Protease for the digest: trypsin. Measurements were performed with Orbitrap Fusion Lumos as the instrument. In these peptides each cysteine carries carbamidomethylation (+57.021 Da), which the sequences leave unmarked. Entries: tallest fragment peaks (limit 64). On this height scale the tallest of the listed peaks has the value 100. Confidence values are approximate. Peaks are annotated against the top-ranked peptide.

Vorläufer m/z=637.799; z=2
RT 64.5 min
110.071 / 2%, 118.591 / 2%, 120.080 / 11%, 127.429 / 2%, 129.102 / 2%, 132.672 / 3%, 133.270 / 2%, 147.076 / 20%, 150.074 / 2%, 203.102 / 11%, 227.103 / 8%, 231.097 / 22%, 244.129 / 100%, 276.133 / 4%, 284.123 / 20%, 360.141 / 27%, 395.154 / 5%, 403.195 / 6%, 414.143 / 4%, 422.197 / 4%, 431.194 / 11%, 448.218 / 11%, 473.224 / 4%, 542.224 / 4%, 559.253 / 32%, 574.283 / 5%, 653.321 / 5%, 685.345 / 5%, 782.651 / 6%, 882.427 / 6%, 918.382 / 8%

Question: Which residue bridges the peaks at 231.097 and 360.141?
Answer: Spacing 129.044 -> glutamate (E), residue mass 129.043.

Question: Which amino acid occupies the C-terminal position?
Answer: Glutamine [Q].

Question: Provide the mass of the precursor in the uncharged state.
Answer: First m/z − 1.00728, then × 2: 1273.583 Da.

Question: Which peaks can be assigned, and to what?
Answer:
147.076	y1 +Q
244.129	y2 +P
231.097	b2 +TE
360.141	b3 +E
473.224	b4 +L
227.103	y2-NH3
203.102	a2
276.133	internal FQ
284.123	internal PAD
431.194	internal PADF
559.253	internal PADFQ
120.080	imm F

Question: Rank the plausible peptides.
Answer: TEELPADFQPQ
Match probability: 0.99

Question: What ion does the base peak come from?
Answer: That's y2 at m/z 244.129, in other words the last 2 residues (PQ), charge 1+.

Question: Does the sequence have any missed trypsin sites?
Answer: Zero missed sites.

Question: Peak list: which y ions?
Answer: y1 and y2.

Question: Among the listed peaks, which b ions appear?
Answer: b2, b3 and b4.